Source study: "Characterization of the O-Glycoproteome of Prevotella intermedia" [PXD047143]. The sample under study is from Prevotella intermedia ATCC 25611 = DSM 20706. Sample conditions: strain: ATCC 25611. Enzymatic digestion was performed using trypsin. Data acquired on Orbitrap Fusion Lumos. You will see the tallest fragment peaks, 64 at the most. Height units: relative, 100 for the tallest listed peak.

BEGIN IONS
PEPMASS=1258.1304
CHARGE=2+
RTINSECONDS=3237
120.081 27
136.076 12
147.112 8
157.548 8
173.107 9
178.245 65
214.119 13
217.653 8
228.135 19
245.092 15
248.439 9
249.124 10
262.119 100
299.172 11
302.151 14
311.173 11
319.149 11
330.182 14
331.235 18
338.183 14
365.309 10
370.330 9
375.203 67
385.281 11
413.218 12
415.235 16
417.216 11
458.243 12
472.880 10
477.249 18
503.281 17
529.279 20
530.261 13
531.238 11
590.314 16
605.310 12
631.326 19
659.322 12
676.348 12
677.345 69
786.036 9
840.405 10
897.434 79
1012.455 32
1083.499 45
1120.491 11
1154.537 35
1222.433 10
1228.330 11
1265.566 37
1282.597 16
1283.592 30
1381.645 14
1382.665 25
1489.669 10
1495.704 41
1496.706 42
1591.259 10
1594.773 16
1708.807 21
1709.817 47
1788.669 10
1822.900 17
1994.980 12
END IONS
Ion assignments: 262.119 b2, 897.434 y9, 677.345 y7, 375.203 b3, 1083.499 y11, 1496.706 y15 isotope, 1495.704 y15, 1265.566 y13-NH3, 1154.537 y12, 1012.455 y10, 120.081 Imm-F, 1708.807 y17, 228.135 NL internal, 331.235 y3, 503.281 y5, 590.314 y6, 1282.597 y13, 1594.773 y16, 245.092 b2-NH3, 1381.645 y14, 214.119 NV internal, 1994.980 b19-H2O, 605.310 b5-H2O, 413.218 NVQA internal, 136.076 Imm-Y, 676.348 b6-H2O, 299.172 AIN internal, 249.124 FT internal, 840.405 y8, 147.112 y1
Peptide matches:
* FNLFTAINVNVQAADGYSSGDAIK (99%)
Modifications: none; Error: +2.9 ppm; Share of listed intensity explained: 62%; Backbone bonds with an ion: 17 of 23; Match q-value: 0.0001; Order taken from the database: F1-N2, F4-I7, G20-D21, A22-I23